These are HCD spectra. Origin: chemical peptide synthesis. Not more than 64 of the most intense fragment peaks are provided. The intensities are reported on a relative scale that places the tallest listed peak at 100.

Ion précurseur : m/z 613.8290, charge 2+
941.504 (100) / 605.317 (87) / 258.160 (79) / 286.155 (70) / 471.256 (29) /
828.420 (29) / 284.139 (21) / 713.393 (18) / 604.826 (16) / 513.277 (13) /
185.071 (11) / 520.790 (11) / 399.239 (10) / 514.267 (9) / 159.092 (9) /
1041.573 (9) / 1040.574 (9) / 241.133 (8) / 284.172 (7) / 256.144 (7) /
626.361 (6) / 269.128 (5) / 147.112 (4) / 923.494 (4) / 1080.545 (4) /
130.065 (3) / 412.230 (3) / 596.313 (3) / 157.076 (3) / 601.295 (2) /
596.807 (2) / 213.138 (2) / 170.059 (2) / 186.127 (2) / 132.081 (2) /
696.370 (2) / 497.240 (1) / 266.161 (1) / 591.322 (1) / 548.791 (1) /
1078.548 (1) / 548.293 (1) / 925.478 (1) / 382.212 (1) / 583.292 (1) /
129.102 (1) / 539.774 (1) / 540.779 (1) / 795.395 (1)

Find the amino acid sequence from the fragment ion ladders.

The precursor at m/z 613.8290 with charge 2+ has a neutral mass of 1225.643 Da.

Series: y; read from: C-terminus; start: water plus a proton (19.018):
y1 147.112: +128.094 = K
y2 284.172: +137.060 = H
y3 412.230: +128.058 = Q
y4 513.277: +101.047 = T
y5 626.361: +113.084 = L/I
y6 713.393: +87.032 = S
y7 828.420: +115.027 = D
y8 941.504: +113.084 = L/I
y9 1040.574: +99.070 = V
Final y -> MH+: 186.08 = W

b-ion ladder, read starting at the N-terminus, from a single proton (1.007):
b2 286.155: +285.148 = a gap that fits E + R, or V + W (order open)
b3 399.239: +113.084 = L/I
b4 514.267: +115.028 = D
b5 601.295: +87.028 = S
b 1080.545: +479.250 = a stretch that the mass alone does not identify
Between the last b ion and the whole peptide (MH+ - H2O): 128.10 = K

The peptide matched here is WVLDSITQHK; its mass is calculated as 1225.646 Da. The ladders do not distinguish L from I.

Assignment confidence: 0.99
Fragment annotation: 129.102 y1-H2O+; 147.112 y1+; 159.092 imm. W; 258.160 a2+; 266.161 y2-H2O+; 284.172 y2+; 286.155 b2+; 399.239 b3+; 412.230 y3+; 471.256 y8++; 513.277 y4+; 514.267 b4+; 520.790 y9++; 540.779 b9++; 583.292 b5-H2O+; 601.295 b5+; 604.826 precursor-H2O++; 605.317 precursor-NH3++; 626.361 y5+; 696.370 b6-H2O+; 713.393 y6+; 828.420 y7+; 923.494 y8-H2O+; 925.478 b8-H2O+; 941.504 y8+; 1040.574 y9+; 1041.573 y9+ 13C; 1080.545 b9+